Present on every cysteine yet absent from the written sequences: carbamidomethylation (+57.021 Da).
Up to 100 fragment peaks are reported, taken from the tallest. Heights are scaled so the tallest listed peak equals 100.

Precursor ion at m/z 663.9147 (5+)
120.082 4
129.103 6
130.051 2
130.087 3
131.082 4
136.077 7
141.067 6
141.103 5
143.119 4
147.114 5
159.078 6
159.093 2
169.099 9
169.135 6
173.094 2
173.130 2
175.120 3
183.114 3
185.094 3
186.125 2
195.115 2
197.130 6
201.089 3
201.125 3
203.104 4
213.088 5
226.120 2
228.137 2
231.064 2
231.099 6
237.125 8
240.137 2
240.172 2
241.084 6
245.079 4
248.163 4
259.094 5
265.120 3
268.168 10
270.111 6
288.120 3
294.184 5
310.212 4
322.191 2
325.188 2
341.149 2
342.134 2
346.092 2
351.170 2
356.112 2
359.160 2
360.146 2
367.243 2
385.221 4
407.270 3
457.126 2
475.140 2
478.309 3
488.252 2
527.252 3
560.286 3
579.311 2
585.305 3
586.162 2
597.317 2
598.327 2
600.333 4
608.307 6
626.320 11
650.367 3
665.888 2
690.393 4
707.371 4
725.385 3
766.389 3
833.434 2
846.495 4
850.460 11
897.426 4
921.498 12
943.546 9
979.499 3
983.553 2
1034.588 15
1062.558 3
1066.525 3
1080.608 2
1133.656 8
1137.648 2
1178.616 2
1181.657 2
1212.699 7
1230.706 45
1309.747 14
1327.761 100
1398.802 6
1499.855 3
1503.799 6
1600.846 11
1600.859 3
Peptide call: GTEAPAVVTEEEDDDEETAPPVIAPRPDHTK (confidence 0.99)
Chemical formula: C140H219N37O56
Theoretical neutral mass: 3314.5426 Da
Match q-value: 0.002
Protein: Serine/threonine-protein kinase PAK 2 (PAK2, Q13177)
Taxon: Homo sapiens
Measured neutral mass: 3314.537 Da
Stretches of unproven order: G1-T2, P5-A6, T9-E17, P25-D28
Peak labels:
129.103: y1-H2O
130.087: y1-NH3
131.082: a2
141.067: b2-H2O
141.103: internal AP-CO
147.114: y1
159.078: b2
169.099: internal AP
169.135: internal PV-CO
173.094: internal TA
173.130: internal VT-CO
183.114: internal VT-H2O
185.094: internal PD-CO
195.115: internal PP
197.130: internal PV
201.089: internal EA
201.125: internal VT
203.104: internal TE-CO
213.088: internal PD
231.064: internal DD
231.099: internal TE
240.137: internal APA
241.084: internal EE-H2O
245.079: internal ED
248.163: y2
259.094: internal EE
268.168: internal PAV
270.111: b3-H2O
288.120: b3
294.184: internal PPV
341.149: b4-H2O
342.134: internal TEE-H2O
346.092: internal DDD
359.160: b4
360.146: internal TEE
385.221: y3
407.270: internal PPVI
478.309: internal PPVIA
527.252: b6
598.327: a7
608.307: b7-H2O
626.320: b7
707.371: b8-H2O
725.385: b8
833.434: y7-NH3
850.460: y7
897.426: y24^3
921.498: y8
1034.588: y9
1066.525: b11-H2O
1133.656: y10
1212.699: y11-H2O
1230.706: y11
1309.747: y12-H2O
1327.761: y12
1398.802: y13
1499.855: y14

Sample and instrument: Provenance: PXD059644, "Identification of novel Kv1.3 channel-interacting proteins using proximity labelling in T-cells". Sample source (organism): Homo sapiens. Experimental condition: strain: Jurkat clone E6-1; material: cells; medium: RPMI-1640 with 10% FBS. The peptides result from digestion with trypsin. Measured on Q Exactive. Where isotope peaks gave a fragment's charge, it was converted to its singly charged m/z.